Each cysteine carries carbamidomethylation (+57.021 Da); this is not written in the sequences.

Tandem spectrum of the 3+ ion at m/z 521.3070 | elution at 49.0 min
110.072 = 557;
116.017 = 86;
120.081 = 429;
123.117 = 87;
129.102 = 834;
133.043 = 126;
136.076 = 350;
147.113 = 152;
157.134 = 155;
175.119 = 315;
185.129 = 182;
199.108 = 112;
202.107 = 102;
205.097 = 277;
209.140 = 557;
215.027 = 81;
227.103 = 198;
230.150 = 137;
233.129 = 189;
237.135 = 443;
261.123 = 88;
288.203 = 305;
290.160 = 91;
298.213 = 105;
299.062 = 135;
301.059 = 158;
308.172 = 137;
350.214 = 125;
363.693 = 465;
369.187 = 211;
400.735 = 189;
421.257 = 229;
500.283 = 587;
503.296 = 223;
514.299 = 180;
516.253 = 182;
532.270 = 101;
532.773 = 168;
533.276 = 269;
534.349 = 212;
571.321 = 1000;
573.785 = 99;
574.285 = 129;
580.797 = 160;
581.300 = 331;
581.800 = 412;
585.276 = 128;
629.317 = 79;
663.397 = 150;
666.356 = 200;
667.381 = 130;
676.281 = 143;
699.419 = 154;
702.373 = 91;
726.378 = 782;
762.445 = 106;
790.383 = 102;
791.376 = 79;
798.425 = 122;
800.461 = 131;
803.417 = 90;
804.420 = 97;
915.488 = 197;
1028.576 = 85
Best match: HVAILLDTKGPEIR 99%
PTMs: none
Formula: C70H120N20O20
Monoisotopic mass: 1560.8988 Da
Mass error: +0.3 ppm
Share of listed intensity explained: 35%
Backbone bonds with an ion: 11 of 13
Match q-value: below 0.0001
Protein match: Pyruvate kinase (Esi_0349_0012, D7FYR2)
Protein positions: 83-96
Taxon: Ectocarpus siliculosus
Observed mass: 1560.899 Da
Order not shown by the fragments: H1-V2, P11-E12
Marked peaks: imm. H 110.072 | y1 175.119 | a2 209.140 | b2 237.135 | y2 288.203 | b3-H2O 290.160 | internal AIL 298.213 | b3 308.172 | y6(2+) 350.214 | y7(2+) 400.735 | b4 421.257 | y4 514.299 | y5 571.321 | y12(2+) 663.397 | y6 699.419 | b7 762.445 | y7 800.461 | y8 915.488 | y9 1028.576

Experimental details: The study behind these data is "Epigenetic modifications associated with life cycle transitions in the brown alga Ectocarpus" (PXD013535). Sample species: Ectocarpus siliculosus. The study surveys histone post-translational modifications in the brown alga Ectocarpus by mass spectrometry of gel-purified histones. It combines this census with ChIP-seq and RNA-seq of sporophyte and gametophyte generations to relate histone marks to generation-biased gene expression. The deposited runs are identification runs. Experimental condition: strain: Ec32; material: histones from isolated nuclei; extract: acid-extracted histones, SDS-PAGE gel band, protease digest. Protein digestion was performed with trypsin. Recorded with HCD fragmentation (instrument: Q Exactive HF-X).